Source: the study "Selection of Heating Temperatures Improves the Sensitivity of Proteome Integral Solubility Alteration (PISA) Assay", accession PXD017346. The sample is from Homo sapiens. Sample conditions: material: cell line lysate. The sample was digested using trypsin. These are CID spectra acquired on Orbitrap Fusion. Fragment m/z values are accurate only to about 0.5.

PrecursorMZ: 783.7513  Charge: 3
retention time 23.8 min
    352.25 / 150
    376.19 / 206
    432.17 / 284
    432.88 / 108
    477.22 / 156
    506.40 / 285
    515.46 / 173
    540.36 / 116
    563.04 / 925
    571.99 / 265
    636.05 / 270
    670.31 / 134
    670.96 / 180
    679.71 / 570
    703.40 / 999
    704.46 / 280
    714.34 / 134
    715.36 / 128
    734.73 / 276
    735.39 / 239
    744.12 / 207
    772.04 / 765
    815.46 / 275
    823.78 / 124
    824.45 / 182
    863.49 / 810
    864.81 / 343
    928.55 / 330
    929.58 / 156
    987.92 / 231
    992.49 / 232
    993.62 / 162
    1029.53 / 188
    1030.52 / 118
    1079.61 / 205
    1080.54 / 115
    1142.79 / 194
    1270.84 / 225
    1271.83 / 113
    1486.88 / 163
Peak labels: y1 +K[TMT6plex] 376.19, y2 +T 477.22, y4 +PE 703.40, y4 2+ 352.25, y5 +C[Carbamidomethyl] 863.49, y5 2+ 432.17, y6 +E 992.49, y7 +S 1079.61, y7 2+ 540.36, b5 714.34, b6 +T 815.46, b7 +L 928.55, b8 +T 1029.53, b8 2+ 515.46, b9 +L 1142.79, b9 2+ 571.99, b10 +Q 1270.84, b10 2+ 636.05, b11 2+ +S 679.71, b12 +E 1486.88, b12 2+ 744.12, b13 2+ +C[Carbamidomethyl] 823.78, b16 2+ +PET 987.92, b8-H2O 2+ 506.40, b9-H2O 2+ 563.04, b11-H2O 2+ 670.31, y4 isotope 704.46, b7 isotope 929.58, y6 isotope 993.62, b8 isotope 1030.52, y7 isotope 1080.54, b10 isotope 1271.83
Ranking:
* [TMT6plex]-NIEGATLTLQSEC[Carbamidomethyl]PETK[TMT6plex], probability 0.99
Formula: C94[13C]8H171N23[15N]2O35S
Precursor error: +0.9 ppm
Matched intensity: 80%
Bond coverage: 11 of 16
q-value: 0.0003
Source protein: Metal regulatory transcription factor 1 (MTF1, Q14872)
Residues: 117-133
Neutral mass: 2348.232 Da